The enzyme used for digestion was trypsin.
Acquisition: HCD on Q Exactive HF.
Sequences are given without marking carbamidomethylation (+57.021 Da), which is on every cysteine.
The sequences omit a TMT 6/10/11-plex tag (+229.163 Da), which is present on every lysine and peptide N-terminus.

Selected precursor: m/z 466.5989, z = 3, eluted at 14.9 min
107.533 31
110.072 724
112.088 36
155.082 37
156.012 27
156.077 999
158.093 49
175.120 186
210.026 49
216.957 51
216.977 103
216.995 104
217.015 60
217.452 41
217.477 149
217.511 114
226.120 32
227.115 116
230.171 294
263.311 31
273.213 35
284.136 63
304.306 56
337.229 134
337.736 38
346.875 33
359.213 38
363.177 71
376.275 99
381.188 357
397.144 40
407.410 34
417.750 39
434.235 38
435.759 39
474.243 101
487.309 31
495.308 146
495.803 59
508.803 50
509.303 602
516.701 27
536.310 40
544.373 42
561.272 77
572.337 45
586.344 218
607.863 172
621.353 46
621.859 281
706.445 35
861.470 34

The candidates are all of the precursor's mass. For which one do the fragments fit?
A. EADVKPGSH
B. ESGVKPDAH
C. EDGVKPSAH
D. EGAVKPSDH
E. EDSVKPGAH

Pick E, EDSVKPGAH.

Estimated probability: 0.99
Ion assignments:
mz,ion
110.072,imm H
155.082,internal PG
156.077,y1
226.120,internal PGA
227.115,y2
230.171,intact tag
284.136,y3
359.213,b1
363.177,y4-H2O
381.188,y4
474.243,b2
509.303,b5(2+)
561.272,b3
586.344,b7(2+)
621.859,b8(2+)